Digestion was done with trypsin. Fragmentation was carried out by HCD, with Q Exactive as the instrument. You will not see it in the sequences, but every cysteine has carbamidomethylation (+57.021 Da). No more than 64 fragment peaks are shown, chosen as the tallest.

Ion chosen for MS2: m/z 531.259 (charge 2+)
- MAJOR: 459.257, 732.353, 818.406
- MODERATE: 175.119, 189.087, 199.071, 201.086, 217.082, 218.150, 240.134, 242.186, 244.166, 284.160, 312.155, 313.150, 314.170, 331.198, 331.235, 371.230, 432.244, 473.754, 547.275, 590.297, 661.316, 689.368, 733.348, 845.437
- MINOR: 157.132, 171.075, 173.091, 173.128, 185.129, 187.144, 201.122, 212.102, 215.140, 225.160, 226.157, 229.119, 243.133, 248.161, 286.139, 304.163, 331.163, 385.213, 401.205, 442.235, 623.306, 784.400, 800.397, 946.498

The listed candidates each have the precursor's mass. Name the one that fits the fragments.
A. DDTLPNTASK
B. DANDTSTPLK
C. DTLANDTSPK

C, sequence DTLANDTSPK. Match counts for b and y ions: 2 for A, 2 for B and 10 for C.

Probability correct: 0.99
Assignments: 244.166 -> y2; 331.198 -> y3; 432.244 -> y4; 547.275 -> y5; 661.316 -> y6; 331.163 -> y6++; 732.353 -> y7; 845.437 -> y8; 217.082 -> b2; 401.205 -> b4; 226.157 -> y2-H2O; 314.170 -> y3-NH3; 199.071 -> b2-H2O; 312.155 -> b3-H2O; 189.087 -> a2; 157.132 -> int(LA-CO); 185.129 -> int(LA); 187.144 -> int(TL-CO); 215.140 -> int(TL); 286.139 -> int(TSP)